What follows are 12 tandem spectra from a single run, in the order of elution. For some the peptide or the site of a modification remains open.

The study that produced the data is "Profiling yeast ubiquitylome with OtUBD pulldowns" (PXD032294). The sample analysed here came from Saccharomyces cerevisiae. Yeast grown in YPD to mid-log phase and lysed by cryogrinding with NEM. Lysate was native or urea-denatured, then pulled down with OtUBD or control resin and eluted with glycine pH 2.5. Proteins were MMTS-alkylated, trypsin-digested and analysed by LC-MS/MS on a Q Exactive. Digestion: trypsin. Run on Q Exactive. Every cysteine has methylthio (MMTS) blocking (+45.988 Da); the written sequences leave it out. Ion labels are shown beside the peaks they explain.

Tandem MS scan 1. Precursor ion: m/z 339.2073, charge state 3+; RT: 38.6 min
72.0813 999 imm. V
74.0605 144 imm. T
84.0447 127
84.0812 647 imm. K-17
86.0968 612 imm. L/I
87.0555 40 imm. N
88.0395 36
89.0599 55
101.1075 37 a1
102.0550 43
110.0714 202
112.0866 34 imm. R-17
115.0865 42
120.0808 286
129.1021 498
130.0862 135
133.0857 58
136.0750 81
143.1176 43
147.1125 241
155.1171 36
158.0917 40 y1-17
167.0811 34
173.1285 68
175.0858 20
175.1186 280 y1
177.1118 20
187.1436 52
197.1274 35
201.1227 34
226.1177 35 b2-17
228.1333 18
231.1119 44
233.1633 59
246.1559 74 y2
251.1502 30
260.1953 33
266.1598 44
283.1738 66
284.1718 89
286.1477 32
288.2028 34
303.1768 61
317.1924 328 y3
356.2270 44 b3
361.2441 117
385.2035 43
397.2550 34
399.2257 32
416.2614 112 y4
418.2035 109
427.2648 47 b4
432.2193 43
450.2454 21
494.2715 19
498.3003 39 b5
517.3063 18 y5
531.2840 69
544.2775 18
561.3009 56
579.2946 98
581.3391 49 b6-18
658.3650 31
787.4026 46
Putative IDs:
  KNIAATVAAR with an M+1 precursor	firm, 99%

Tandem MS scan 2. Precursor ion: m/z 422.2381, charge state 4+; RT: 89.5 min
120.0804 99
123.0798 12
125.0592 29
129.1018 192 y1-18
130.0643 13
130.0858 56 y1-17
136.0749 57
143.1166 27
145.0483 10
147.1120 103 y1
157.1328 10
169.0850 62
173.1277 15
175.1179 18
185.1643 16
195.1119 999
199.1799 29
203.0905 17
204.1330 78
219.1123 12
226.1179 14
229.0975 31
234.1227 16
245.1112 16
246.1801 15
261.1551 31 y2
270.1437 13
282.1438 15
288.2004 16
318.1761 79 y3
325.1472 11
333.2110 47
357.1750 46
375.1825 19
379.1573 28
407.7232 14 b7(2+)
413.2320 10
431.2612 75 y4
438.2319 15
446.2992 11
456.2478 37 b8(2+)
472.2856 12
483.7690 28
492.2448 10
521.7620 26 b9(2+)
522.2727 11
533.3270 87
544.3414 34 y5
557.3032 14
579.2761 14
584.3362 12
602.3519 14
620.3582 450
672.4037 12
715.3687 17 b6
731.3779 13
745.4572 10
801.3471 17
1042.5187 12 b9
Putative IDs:
  IKDSDRVPMVLIGNK with an M+1 precursor	good, 90%

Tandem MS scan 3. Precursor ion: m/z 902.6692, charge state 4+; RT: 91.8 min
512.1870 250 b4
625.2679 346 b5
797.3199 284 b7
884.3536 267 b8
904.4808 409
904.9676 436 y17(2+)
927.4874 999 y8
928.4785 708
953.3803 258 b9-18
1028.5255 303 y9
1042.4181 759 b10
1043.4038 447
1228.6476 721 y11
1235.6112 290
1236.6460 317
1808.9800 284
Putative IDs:
  HQMDLGDSSANGNANGASAPN[Deamidated]GPTISLTPTPNENKK with an M+1 precursor	tentative, 45%
  HQMDLGDSSANGNAN[Deamidated]GASAPNGPTISLTPTPNENKK with an M+1 precursor	speculative, 20%
  HQMDLGDSSAN[Deamidated]GNANGASAPNGPTISLTPTPNENKK with an M+1 precursor	speculative, 15%

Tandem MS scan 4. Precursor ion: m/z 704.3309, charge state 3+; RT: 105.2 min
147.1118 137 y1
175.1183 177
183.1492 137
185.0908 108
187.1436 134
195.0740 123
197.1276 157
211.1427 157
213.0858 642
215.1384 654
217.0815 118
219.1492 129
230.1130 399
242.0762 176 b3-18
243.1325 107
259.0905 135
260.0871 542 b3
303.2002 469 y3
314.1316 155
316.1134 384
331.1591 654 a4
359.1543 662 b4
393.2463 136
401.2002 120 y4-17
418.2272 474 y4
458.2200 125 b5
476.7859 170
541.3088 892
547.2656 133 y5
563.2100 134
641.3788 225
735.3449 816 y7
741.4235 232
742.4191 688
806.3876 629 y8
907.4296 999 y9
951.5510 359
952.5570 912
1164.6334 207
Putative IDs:
  GSDVVFGDQDALTASTEN[Deamidated]GVK	firm, 98%

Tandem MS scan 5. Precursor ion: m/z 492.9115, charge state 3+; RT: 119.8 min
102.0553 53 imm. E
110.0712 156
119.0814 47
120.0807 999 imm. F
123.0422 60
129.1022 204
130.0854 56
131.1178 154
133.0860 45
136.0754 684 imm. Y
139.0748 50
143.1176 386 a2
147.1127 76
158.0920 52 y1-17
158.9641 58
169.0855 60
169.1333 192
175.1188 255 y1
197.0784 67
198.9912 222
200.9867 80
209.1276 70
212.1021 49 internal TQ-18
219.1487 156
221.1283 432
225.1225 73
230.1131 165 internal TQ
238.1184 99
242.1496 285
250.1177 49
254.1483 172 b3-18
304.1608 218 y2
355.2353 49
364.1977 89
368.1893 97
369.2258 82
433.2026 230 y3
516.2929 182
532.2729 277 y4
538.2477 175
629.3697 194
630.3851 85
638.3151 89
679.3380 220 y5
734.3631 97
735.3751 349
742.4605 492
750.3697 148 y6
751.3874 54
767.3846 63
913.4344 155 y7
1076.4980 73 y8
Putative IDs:
  GITQYYAFVEER with an M+1 precursor	firm, 99%

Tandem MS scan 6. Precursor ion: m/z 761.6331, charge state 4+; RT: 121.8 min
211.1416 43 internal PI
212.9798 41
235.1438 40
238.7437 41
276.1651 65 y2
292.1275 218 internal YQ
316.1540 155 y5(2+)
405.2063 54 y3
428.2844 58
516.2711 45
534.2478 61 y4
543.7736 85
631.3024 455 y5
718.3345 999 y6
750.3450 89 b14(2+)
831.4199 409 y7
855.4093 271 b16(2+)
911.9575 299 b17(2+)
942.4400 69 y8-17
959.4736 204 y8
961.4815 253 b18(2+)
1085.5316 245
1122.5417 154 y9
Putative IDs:
  APM[Oxidation]HGHVILGSDHMPILVYQISPEETR	tentative, 45%
  APMHGHVILGSDHM[Oxidation]PILVYQISPEETR	tentative, 40%
Too few site-determining ions to place the modification firmly.

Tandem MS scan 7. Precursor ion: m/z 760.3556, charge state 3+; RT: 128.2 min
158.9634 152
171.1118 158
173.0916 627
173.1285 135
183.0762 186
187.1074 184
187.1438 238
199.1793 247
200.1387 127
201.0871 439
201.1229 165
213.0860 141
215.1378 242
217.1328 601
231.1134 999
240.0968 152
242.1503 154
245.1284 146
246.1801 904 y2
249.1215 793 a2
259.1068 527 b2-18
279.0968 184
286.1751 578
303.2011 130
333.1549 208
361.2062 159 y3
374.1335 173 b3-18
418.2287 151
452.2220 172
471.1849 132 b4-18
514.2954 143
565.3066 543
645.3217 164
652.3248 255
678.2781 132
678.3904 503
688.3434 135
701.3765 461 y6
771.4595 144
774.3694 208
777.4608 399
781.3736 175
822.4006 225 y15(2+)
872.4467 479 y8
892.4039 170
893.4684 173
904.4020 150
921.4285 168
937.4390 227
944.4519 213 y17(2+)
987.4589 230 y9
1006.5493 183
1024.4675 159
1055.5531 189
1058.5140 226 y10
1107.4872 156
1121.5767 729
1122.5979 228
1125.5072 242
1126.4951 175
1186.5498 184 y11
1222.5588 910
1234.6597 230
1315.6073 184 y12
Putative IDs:
  EFDPFSQLEQAN[Deamidated]GNPDKDVK	firm, 98%

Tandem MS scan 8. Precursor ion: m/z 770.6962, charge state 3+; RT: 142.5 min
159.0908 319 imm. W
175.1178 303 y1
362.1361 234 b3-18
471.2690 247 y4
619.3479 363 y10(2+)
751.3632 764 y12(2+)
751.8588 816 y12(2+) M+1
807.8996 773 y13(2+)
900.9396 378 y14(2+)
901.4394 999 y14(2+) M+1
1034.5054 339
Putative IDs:
  ESYEWLCDQVHVFRPAQR with an M+1 precursor	good, 90%

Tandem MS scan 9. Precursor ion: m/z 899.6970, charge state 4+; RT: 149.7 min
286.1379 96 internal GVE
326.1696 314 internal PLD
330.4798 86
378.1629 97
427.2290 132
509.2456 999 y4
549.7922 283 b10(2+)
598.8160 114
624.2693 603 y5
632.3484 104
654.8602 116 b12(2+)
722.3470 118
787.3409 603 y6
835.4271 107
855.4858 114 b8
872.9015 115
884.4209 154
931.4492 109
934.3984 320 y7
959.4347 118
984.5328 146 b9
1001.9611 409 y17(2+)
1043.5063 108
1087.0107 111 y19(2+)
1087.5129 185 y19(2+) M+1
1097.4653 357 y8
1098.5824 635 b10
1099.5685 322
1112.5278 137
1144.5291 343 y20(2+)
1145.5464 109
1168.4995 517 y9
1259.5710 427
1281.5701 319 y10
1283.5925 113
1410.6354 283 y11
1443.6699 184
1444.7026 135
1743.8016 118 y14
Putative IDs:
  AKKEELGVENPLDGIATSPVHEIAYFYN[Deamidated]GYNR	good, 90%

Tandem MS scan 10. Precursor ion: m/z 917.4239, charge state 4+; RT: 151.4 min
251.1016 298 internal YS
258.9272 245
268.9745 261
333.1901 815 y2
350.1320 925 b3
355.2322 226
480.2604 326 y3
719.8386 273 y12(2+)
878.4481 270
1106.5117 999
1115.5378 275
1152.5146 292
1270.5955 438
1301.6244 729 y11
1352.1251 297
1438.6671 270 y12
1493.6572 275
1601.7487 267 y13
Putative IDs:
  DAYSGGSVNLYHVTEDGWIYHGNHDVGELFWK with an M+1 precursor	tentative, 55%

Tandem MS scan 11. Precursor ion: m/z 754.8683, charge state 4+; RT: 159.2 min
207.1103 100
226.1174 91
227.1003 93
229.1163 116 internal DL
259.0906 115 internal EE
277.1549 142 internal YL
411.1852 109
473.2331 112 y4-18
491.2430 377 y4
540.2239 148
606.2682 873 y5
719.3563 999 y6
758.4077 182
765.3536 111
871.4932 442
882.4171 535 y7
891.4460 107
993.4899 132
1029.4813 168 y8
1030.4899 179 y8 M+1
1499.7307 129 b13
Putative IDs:
  ALEESKQDLEEQVKDLMFYLDSQEK with an M+1 precursor	good, 90%

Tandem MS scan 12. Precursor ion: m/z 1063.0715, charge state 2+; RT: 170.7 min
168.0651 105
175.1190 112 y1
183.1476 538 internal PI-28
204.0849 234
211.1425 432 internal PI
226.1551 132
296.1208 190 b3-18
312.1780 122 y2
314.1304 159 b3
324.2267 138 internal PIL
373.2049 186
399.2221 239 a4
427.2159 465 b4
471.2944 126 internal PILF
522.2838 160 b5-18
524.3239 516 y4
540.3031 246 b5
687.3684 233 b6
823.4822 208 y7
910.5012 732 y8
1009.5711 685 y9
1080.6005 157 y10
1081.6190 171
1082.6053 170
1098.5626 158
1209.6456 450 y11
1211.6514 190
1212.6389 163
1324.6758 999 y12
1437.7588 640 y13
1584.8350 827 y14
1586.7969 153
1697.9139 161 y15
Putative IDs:
  DTPILFLDEAVSALDIVHR with an M+1 precursor	firm, 99%